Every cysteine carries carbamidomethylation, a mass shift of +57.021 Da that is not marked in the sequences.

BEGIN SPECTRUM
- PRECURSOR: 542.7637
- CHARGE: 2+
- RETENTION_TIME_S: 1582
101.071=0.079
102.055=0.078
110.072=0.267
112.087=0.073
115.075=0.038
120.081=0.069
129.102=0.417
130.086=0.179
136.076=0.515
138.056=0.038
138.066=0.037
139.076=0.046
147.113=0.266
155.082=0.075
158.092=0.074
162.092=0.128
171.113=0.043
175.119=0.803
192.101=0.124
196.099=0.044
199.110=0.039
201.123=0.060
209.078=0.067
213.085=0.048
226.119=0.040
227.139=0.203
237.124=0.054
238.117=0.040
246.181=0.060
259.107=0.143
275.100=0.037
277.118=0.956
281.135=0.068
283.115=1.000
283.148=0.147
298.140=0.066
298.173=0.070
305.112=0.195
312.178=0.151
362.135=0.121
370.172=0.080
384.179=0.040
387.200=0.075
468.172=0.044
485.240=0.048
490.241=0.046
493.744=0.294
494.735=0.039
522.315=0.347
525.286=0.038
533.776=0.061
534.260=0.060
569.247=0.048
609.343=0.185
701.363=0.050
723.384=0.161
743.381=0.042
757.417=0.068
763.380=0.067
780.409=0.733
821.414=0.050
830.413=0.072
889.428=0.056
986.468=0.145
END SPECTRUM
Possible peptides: {"[+42.0106]-DFGNSPLHR": "firm, 99%"}
Monoisotopic mass: 1083.5098 Da | Error: +2.8 ppm | Share of listed intensity explained: 44% | Organism: Homo sapiens | Neutral mass: 1083.513 Da | Order not shown by the fragments: D1-F2, P6-L7
Fragment matches: 110.07 H immonium; 112.09 R-NH3 immonium; 120.08 F immonium; 158.09 y1-NH3; 175.12 y1; 277.12 a2; 298.17 int SPL; 305.11 b2; 312.18 y2; 362.14 b3; 522.32 y4; 609.34 y5; 723.38 y6; 763.38 y7-NH3; 780.41 y7

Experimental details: Sample source (organism): Homo sapiens. The sample: tag: FLAG. Proteins were subjected to digestion with trypsin. How were the ions fragmented? By HCD.